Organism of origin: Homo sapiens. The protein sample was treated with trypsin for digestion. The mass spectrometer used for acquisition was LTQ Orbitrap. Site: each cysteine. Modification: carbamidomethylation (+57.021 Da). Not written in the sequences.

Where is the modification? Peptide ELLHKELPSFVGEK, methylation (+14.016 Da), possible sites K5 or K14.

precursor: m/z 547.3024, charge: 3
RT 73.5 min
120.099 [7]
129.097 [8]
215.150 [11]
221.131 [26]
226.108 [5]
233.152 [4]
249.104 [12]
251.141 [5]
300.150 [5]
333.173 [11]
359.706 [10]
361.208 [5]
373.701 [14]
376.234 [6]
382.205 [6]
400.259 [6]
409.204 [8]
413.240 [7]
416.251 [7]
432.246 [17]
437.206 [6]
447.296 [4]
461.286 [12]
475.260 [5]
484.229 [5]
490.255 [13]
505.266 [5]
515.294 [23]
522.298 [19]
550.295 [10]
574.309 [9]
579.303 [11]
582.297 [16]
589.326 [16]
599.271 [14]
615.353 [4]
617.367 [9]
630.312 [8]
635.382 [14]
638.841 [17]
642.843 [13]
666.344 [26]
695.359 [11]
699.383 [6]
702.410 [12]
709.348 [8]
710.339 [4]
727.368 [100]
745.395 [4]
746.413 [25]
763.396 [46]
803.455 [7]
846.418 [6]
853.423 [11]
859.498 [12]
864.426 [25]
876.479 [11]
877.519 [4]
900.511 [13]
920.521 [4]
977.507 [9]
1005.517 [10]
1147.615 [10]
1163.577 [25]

There is a fit between b5 at 635.382, y6 at 666.344 and y7 at 763.396 and K5, and none between b5 at 635.382, y6 at 666.344 and y7 at 763.396 and K14. Modified at K5: ELLHK(me)ELPSFVGEK.

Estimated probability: 90%
Fragment assignments:
- 333.173: y3
- 382.205: y7^2+
- 432.246: y4
- 475.260: b4-H2O
- 522.298: b9-H2O^2+
- 574.309: y10^2+
- 579.303: y5
- 617.367: b5-H2O
- 635.382: b5
- 642.843: y11^2+
- 666.344: y6
- 699.383: y12^2+
- 745.395: y7-H2O
- 746.413: b6-H2O
- 763.396: y7
- 859.498: b7-H2O
- 876.479: y8
- 877.519: b7
- 1005.517: y9
- 1147.615: y10